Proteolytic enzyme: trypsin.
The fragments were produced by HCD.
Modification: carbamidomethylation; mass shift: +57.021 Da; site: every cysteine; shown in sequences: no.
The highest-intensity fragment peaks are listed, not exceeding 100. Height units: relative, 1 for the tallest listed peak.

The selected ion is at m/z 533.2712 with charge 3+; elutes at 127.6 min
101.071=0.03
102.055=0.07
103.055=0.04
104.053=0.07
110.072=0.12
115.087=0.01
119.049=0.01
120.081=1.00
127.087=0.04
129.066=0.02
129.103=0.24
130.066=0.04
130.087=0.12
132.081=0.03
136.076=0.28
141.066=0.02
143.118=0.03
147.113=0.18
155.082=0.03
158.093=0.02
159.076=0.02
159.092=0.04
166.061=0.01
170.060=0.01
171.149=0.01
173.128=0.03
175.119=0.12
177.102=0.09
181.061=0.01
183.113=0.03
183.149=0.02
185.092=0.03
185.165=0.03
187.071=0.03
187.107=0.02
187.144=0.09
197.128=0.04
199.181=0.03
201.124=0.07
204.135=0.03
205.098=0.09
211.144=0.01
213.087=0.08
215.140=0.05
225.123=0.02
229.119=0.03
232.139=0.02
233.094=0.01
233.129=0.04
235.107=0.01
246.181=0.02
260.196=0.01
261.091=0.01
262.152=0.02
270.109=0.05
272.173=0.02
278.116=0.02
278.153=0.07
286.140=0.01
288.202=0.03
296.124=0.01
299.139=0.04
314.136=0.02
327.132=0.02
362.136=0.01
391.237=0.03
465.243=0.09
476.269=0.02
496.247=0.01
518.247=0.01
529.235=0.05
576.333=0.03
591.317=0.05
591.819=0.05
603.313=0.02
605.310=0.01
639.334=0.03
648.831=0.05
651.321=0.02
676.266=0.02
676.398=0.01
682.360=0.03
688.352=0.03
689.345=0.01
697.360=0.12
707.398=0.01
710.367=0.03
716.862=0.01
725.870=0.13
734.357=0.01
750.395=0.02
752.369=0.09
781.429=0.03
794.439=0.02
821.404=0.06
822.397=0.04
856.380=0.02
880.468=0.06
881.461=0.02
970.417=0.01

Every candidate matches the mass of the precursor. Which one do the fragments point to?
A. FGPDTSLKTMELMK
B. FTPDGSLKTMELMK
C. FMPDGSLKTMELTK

FGPDTSLKTMELMK, labeled A. Matched b and y ions by option: 11 for A, 7 for B and 2 for C.

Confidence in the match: 99%
Ions assigned:
102.055,E immonium
104.053,M immonium
120.081,F immonium
127.087,int(GP-CO)
129.103,y1-H2O
130.087,y1-NH3
147.113,y1
155.082,int(GP)
173.128,int(SL-CO)
177.102,a2
183.113,int(SL-H2O)
185.092,int(PD-CO)
201.124,int(SL)
205.098,b2
213.087,int(PD)
233.094,int(TM)
261.091,int(ME)
270.109,int(GPD)
278.153,y2
296.124,int(PDT-H2O)
314.136,int(PDT)
362.136,int(TME)
391.237,y3
465.243,b9-H2O^2
591.317,y10^2
591.819,y10^2 M+1
648.831,y11^2
651.321,y5
688.352,y12-H2O^2
697.360,y12^2
716.862,y13-H2O^2
725.870,y13^2
734.357,y6-H2O
752.369,y6
880.468,y7